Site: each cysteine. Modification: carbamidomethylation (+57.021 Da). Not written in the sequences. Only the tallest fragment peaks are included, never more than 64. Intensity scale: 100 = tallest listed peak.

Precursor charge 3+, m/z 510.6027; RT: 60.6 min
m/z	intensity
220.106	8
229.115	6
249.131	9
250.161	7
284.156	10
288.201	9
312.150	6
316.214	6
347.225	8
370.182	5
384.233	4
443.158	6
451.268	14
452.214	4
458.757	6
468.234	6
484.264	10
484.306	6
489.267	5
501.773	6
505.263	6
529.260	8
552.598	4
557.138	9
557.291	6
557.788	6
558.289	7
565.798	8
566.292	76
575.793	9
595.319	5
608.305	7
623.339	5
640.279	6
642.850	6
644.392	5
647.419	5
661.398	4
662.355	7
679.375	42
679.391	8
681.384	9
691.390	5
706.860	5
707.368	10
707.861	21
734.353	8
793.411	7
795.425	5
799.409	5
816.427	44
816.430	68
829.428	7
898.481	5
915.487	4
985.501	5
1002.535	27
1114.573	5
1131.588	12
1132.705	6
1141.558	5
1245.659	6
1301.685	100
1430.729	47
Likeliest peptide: VEGIESVHLDYIR (99%)
Mods: none
Molecular formula: C68H108N18O22
Monoisotopic mass: 1528.7886 Da
Bond coverage: 10 of 12
Protein's organism: Flavobacterium johnsoniae
Measured neutral mass: 1528.786 Da
Order not fixed by the main ion series: G3-I4, I12-R13
Fragment ions:
229.12: b2
288.20: y2
451.27: y3
501.77: y8 2+
505.26: internal-LDYI
557.29: y9-H2O 2+
557.79: y9-NH3 2+
558.29: y9-NH3 2+ 13C
566.29: y4
662.36: y5-NH3
679.38: y5
706.86: y12-H2O 2+
707.37: y12-NH3 2+
799.41: y6-NH3
816.43: y6
898.48: y7-NH3
915.49: y7
985.50: y8-NH3
1002.54: y8
1114.57: y9-NH3
1131.59: y9
1301.69: y11
1430.73: y12

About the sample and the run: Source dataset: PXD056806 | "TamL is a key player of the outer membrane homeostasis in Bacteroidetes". Species: Flavobacterium johnsoniae. Recorded for this sample: medium: CYE medium. Cleavage enzyme: trypsin. The instrument was timsTOF Pro.